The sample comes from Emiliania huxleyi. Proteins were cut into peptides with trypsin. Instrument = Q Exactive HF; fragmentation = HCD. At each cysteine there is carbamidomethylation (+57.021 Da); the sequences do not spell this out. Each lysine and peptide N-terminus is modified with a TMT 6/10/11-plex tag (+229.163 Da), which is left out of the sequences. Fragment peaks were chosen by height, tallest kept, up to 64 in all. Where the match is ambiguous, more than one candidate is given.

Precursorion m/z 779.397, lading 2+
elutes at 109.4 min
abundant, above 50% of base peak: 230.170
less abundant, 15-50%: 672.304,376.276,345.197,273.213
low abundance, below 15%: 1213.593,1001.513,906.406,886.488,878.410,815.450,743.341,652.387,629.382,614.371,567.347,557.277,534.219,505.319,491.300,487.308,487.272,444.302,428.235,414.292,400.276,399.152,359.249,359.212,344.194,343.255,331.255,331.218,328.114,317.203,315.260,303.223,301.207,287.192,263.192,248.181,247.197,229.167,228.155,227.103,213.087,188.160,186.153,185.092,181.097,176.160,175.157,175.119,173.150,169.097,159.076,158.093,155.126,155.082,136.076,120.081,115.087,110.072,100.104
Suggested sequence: DPDDAYFEK
Estimated probability: 99%
Mods: only the fixed ones
Elemental formula: C65[13C]8H106N12[15N]2O23
Calculated mass: 1556.7764 Da
Share of listed intensity explained: 61%
Backbone bonds with an ion: 7 of 8
Order not shown by the fragments: P2-D3
Identified fragments: 376.28: y1; 505.32: y2; 652.39: y3; 815.45: y4; 886.49: y5; 1001.51: y6; 1213.59: y8; 345.20: b1; 557.28: b3; 672.30: b4; 743.34: b5; 906.41: b6; 359.25: y1-NH3; 487.31: y2-H2O; 317.20: a1; 878.41: a6; 328.11: int PDD; 399.15: int PDDA; 120.08: Imm-F; 136.08: Imm-Y; 230.17: tag ion